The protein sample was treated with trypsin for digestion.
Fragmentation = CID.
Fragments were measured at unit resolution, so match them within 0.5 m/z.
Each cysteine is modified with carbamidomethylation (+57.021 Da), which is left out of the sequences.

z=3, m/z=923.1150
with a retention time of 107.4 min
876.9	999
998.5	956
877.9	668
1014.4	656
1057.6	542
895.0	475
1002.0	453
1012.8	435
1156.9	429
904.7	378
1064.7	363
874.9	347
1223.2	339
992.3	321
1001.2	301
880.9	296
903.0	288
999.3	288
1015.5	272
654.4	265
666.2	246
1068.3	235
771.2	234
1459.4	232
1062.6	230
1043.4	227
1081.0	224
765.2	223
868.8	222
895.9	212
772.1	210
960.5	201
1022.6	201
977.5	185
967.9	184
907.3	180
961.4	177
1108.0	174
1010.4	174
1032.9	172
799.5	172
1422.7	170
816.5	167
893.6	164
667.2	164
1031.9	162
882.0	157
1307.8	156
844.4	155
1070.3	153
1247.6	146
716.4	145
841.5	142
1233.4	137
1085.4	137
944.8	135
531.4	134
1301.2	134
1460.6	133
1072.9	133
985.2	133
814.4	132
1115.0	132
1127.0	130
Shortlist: unidentified
Observed mass: 2766.323 Da